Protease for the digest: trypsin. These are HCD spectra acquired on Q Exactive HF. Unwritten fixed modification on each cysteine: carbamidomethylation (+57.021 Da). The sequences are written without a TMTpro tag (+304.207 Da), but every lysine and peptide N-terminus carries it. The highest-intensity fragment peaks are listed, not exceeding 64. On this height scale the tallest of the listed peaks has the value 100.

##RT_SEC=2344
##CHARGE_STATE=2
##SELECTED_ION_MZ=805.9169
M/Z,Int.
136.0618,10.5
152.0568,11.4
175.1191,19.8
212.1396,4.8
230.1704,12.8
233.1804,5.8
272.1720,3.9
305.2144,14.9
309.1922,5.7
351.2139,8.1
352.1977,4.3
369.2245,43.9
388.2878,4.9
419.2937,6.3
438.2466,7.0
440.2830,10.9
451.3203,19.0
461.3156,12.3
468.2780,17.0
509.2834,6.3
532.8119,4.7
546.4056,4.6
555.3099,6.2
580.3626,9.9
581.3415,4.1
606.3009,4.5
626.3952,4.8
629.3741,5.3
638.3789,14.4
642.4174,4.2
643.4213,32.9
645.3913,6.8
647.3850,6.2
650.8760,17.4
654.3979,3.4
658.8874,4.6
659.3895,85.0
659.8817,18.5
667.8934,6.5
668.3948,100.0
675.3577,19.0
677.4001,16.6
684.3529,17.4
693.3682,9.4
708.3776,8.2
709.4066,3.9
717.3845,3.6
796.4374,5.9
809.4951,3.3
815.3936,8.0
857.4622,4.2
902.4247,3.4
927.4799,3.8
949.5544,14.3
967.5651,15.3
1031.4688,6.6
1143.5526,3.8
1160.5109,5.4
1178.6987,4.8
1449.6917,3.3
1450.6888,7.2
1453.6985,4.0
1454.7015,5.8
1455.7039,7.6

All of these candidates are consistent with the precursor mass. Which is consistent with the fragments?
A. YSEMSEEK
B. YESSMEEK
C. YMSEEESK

(A)
The matched b and y ions number 13 for A, 10 for B and 6 for C.

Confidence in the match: very strong, 99%
Identified fragments:
305.2144 → whole tag
440.2830 → a1
451.3203 → y1
468.2780 → b1
555.3099 → b2
580.3626 → y2
684.3529 → b3
709.4066 → y3
796.4374 → y4
815.3936 → b4
902.4247 → b5
927.4799 → y5
1031.4688 → b6
1143.5526 → y7
1160.5109 → b7